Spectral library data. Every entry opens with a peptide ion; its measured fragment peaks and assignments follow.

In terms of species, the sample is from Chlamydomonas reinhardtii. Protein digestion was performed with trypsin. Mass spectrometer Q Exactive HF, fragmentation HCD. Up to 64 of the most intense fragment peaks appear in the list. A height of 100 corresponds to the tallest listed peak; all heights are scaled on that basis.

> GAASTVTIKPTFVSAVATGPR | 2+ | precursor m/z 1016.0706
155.081;6 [int GP]
159.076;5 [int AS]
171.076;4
173.129;3 [int TV-CO]
175.119;6 [y(1)]
183.113;3 [int TV-H2O]
187.144;4 [int TI-CO]
200.103;12 [b(3)]
201.123;6 [int TV]
215.139;3 [int TI]
228.135;4
230.113;3 [int AAS]
242.114;4
242.187;3 [int IK]
254.150;4
255.146;3 [y(2)-NH3]
269.125;4 [b(4)-H2O]
270.147;4
272.171;3 [y(2)]
283.140;4
284.160;3
287.136;4 [b(4)]
299.136;4
299.172;4
325.150;3
329.191;4 [y(3)]
346.176;3 [int PTF]
352.161;8
370.172;10 [b(5)-H2O]
371.192;5
380.194;3
388.181;3 [b(5)]
389.203;3 [int STVT]
396.226;5
424.219;3
430.241;5 [y(4)]
435.200;3
442.230;3
451.229;6
453.209;4
469.237;6 [b(6)-H2O]
501.278;3 [y(5)]
552.277;8
570.289;7 [b(7)-H2O]
585.306;3
603.315;3 [int PTFVSA]
665.365;3
665.877;3 [y(13) 2+]
758.416;6 [y(8)]
787.466;3
857.483;3 [y(9)]
971.492;3
1004.553;5 [y(10)]
1105.595;6 [y(11)]
1158.630;6
1184.650;5 [y(12)-H2O]
1185.636;3 [y(12)-NH3]
1202.654;100 [y(12)]
1313.724;3 [y(13)-NH3]
1330.750;35 [y(13)]
1443.831;15 [y(14)]
1500.859;3
1544.882;22 [y(15)]
1643.951;5 [y(16)]
ID confidence: very high